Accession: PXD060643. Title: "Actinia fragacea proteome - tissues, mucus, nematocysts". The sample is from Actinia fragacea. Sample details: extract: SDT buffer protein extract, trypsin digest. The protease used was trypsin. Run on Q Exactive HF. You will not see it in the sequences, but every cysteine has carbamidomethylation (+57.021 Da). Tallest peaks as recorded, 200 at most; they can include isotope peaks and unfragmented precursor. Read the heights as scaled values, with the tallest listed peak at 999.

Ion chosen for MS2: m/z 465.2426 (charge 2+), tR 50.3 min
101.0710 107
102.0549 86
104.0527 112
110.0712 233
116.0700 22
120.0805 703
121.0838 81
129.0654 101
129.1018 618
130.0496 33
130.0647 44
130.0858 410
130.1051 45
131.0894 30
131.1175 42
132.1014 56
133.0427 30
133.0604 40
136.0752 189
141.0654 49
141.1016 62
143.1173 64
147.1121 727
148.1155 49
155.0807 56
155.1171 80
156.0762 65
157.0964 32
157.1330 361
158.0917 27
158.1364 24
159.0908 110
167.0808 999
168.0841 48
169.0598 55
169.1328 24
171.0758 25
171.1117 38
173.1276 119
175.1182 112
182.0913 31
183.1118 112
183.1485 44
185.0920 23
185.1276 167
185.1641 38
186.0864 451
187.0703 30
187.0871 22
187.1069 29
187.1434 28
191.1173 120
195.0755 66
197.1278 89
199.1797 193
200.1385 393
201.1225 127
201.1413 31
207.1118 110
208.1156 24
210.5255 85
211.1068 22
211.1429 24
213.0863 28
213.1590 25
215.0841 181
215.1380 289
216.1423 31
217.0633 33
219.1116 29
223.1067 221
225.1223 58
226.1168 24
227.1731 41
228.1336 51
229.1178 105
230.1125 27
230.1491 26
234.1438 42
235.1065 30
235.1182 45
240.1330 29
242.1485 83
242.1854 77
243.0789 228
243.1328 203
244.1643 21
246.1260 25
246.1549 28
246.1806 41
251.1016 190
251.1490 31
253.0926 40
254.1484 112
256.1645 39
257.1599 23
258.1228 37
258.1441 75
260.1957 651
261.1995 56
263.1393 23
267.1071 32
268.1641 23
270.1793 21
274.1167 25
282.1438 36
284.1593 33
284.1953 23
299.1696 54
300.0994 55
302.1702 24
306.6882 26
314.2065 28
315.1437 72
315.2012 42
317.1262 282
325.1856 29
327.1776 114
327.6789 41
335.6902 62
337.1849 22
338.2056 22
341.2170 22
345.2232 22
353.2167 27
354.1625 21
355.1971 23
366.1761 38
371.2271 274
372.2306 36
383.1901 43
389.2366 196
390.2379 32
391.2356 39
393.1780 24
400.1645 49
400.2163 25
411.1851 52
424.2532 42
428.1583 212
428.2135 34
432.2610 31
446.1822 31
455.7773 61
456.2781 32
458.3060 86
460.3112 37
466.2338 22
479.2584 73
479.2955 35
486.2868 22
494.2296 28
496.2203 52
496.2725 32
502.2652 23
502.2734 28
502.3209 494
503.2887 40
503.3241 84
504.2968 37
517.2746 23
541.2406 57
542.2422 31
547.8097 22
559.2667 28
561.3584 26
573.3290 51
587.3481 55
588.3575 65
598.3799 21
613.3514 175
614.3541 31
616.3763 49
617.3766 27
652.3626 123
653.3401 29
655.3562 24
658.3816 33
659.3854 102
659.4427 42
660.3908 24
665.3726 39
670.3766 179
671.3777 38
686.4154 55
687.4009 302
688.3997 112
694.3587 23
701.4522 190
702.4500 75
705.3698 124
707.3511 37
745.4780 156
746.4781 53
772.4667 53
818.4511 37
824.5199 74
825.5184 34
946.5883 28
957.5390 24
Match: [-17.0265]-QMGQLELK
Match probability: 99%
PTMs: cyclisation to pyroglutamate on the N-terminus; Molecular formula: C40H68N10O13S; Calculated monoisotopic mass: 928.4688 Da; Mass error: +2.0 ppm; Bonds covered: 6 of 7; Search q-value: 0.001; Protein match: Uncharacterized protein LOC116305227 (LOC116305227, A0A6P8IVF0); Residues the ladder does not order: Q1-M2
Marked peaks: y1 = 147.11; y2 = 260.20; y3 = 389.24; y4 = 502.32; y6 = 687.40; b2 = 243.08; b3 = 300.10; b4 = 428.16; b5 = 541.24; y1-H2O = 129.10; y1-NH3 = 130.09; y2-H2O = 242.19; y3-H2O = 371.23; y5-NH3 = 613.35; y5-H2O(2+) = 306.69; y6-NH3 = 670.38; y6-NH3(2+) = 335.69; a2 = 215.08; a4 = 400.16; internal GQL = 299.17; internal MGQ = 317.13; internal GQLE = 428.21; imm(Q) = 101.07; imm(E) = 102.05; imm(M) = 104.05; y1-NH3 M+1 = 131.09; y1 M+1 = 148.12; y2 M+1 = 261.20; y3-H2O M+1 = 372.23; y3 M+1 = 390.24; y4 M+1 = 503.32; b5 M+1 = 542.24; y5-NH3 M+1 = 614.35; y6-NH3 M+1 = 671.38; y6 M+1 = 688.40